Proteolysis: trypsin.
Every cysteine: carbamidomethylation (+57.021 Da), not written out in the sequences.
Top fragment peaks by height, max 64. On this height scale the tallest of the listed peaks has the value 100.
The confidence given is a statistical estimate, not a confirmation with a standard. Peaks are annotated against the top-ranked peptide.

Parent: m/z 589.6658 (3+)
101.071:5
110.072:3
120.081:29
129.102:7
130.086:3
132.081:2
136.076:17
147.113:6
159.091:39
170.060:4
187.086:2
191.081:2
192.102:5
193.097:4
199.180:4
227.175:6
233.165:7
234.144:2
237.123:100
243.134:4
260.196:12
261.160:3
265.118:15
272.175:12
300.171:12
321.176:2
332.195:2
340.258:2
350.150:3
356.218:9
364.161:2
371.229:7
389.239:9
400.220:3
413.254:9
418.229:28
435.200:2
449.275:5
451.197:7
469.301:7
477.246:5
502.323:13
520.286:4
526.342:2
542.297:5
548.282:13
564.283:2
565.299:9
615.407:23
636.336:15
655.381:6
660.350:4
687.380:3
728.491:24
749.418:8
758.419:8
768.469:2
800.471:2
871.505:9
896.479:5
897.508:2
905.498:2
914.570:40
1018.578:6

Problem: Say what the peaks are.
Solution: 147.113 -> y1; 234.144 -> y2; 321.176 -> y3; 418.229 -> y4; 565.299 -> y5; 636.336 -> y6; 749.418 -> y7; 896.479 -> y8; 435.200 -> b4; 548.282 -> b5; 758.419 -> b7; 871.505 -> b8; 1018.578 -> b9; 129.102 -> y1-18; 130.086 -> y1-17; 400.220 -> y4-18; 520.286 -> a5; 332.195 -> int FIA; 364.161 -> int PEH; 477.246 -> int PEHI; 687.380 -> int PEHIPL; 110.072 -> imm H; 120.081 -> imm F

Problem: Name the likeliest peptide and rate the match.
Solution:
1) APEHIPLLFIAFPSSK	99%
Further peaks fit a co-eluting peptide: TYWIIIELK, 2+, precursor 589.84. Ions: 260.196 -> y2; 265.118 -> b2; 389.239 -> y3; 451.197 -> b3; 502.323 -> y4; 564.283 -> b4; 615.407 -> y5; 728.491 -> y6; 914.570 -> y7